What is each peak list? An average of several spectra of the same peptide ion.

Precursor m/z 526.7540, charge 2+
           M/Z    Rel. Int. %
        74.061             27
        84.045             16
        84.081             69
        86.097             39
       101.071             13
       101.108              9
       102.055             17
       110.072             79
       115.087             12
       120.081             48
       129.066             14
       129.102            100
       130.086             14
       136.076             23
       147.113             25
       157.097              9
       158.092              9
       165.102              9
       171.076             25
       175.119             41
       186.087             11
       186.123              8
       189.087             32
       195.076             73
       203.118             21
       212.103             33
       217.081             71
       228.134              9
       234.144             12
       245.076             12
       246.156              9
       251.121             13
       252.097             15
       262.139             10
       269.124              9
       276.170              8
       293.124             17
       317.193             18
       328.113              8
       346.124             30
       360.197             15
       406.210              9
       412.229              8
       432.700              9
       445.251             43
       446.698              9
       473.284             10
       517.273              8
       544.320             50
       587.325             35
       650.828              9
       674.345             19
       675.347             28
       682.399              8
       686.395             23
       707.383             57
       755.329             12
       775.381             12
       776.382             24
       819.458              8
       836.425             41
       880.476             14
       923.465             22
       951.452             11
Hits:
1. TDEYVQAAR, 99%
Calculated monoisotopic mass: 1051.4934 Da | Bond coverage: 8 of 8 | Taxon: Escherichia coli | Order not shown by the fragments: none
Fragment matches: y1 = 175.119, y2 = 246.156, y3 = 317.193, y4 = 445.251, y5 = 544.320, y6 = 707.383, y7 = 836.425, y8 = 951.452, b2 = 217.081, b3 = 346.124, y1-NH3 = 158.092, b3-H2O = 328.113, a1 = 74.061, a2 = 189.087, imm. E-H2O = 84.045, imm. Q = 101.071, imm. E = 102.055, imm. Y = 136.076

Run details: The sample is from Escherichia coli. Fragmentation: HCD.